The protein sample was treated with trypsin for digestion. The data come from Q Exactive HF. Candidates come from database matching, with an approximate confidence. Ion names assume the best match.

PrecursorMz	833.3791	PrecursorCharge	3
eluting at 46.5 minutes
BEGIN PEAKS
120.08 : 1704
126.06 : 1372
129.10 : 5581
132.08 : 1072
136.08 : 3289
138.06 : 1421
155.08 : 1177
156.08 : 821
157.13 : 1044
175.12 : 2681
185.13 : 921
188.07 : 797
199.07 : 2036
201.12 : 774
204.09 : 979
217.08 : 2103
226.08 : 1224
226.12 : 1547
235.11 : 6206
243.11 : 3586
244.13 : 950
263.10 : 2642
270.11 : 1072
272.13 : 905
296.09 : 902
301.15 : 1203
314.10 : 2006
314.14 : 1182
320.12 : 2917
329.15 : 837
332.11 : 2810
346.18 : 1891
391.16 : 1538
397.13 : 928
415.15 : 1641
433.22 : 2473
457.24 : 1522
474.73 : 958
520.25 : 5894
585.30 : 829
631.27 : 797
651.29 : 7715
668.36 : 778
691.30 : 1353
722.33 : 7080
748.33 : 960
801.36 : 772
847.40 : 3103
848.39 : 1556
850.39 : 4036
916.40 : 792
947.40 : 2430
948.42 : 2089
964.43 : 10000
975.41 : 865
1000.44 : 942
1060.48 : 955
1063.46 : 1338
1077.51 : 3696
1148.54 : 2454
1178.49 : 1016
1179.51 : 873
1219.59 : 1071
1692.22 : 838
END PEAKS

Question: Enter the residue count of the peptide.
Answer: Peptide length = 25 residues.

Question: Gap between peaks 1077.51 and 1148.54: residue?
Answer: Delta = 71.03; match: alanine (A) (residue mass 71.04).

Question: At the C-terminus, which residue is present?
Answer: That is arginine (R).

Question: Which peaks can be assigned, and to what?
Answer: 175.12 [y1] | 346.18 [y3] | 433.22 [y4] | 520.25 [y5] | 651.29 [y6] | 722.33 [y7] | 850.39 [y8] | 964.43 [y9] | 1077.51 [y10] | 1148.54 [y11] | 1219.59 [y12] | 263.10 [b2] | 320.12 [b3] | 391.16 [b4] | 691.30 [b7] | 748.33 [b8] | 847.40 [b9] | 474.73 [b10++] | 1063.46 [b11] | 1178.49 [b12] | 272.13 [y2-NH3] | 947.40 [y9-NH3] | 1060.48 [y10-NH3] | 631.27 [b13-H2O++] | 235.11 [a2] | 157.13 [int(AI-CO)] | 185.13 [int(AI)] | 199.07 [int(TD-H2O)] | 201.12 [int(VT)] | 217.08 [int(TD)] | 226.12 [int(TAA-H2O)] | 243.11 [int(NQ)] | 244.13 [int(TAA)] | 301.15 [int(KGD)] | 314.10 [int(TDD-H2O)] | 314.14 [int(NQA)] | 332.11 [int(TDD)] | 120.08 [imm F]

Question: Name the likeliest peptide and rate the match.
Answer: DFGAKGDGVTDDTAAINQAMSSGNR, 99%